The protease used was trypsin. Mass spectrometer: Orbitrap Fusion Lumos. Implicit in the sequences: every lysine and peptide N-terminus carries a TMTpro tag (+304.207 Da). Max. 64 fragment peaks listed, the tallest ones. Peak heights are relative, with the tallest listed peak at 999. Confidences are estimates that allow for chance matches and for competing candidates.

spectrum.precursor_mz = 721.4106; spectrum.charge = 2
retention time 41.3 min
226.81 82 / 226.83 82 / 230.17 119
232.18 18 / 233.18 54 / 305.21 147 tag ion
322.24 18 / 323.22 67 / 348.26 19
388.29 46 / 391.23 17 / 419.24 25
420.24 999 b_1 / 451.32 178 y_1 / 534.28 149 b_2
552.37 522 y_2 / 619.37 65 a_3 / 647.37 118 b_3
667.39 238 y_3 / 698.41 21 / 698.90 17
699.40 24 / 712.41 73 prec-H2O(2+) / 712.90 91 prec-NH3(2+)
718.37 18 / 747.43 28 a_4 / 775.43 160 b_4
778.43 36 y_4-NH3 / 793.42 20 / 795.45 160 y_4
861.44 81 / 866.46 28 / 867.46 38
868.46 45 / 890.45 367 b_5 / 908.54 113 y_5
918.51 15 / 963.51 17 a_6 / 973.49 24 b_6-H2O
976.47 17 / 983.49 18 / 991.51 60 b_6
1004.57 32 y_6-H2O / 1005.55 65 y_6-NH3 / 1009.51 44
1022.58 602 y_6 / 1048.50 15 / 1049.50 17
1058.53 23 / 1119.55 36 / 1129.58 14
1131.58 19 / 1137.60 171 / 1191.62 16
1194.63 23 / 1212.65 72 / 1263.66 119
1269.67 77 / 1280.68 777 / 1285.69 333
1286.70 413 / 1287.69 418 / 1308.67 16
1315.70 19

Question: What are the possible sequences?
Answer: {"N[+0.9840]NLQDTK": "very high, 99%"}

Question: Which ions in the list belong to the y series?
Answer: y1, y2, y3, y4, y5 and y6.

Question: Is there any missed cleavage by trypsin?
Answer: No missed cleavages.

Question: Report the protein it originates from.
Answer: DM2 domain-containing protein (Bd1337, Q6MNC2), residues 99 to 105.

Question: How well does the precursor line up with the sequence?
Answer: The calculated m/z is 721.4108, so the error is -0.2 ppm.